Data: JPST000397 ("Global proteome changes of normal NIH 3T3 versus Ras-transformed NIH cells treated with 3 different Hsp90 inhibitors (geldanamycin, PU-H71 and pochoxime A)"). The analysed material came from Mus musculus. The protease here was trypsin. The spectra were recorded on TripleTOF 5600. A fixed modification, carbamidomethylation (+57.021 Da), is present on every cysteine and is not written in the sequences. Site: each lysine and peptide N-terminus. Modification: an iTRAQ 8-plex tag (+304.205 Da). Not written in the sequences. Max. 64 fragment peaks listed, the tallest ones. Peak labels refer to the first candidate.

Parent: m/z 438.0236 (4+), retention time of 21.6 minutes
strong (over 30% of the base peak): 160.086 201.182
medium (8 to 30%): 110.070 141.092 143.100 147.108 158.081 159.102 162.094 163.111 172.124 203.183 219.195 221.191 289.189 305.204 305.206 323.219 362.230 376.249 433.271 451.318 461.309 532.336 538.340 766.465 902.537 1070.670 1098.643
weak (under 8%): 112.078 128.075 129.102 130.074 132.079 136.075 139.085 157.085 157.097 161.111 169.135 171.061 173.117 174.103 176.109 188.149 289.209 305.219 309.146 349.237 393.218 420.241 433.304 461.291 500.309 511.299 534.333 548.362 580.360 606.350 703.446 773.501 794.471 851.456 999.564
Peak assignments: 451.318 [y1 +K] | 538.340 [y2 +S] | 362.230 [b1 +G] | 461.309 [b2 +V] | 773.501 [b5 +VGR] | 902.537 [b6 +E] | 1098.643 [b8 +PV] | 433.304 [a2]
Best hit: GVVGREPVLSK
Certainty: probable
Runners-up: nothing close
Elemental formula: C64[13C]14H137N21[15N]2O21 | Calculated mass: 1748.0770 Da | Precursor mass error: -6.7 ppm | Cleavages seen: 7 of 10 | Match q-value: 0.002 | Observed mass: 1748.065 Da | Order not fixed by the main ion series: V3-R5, P7-V8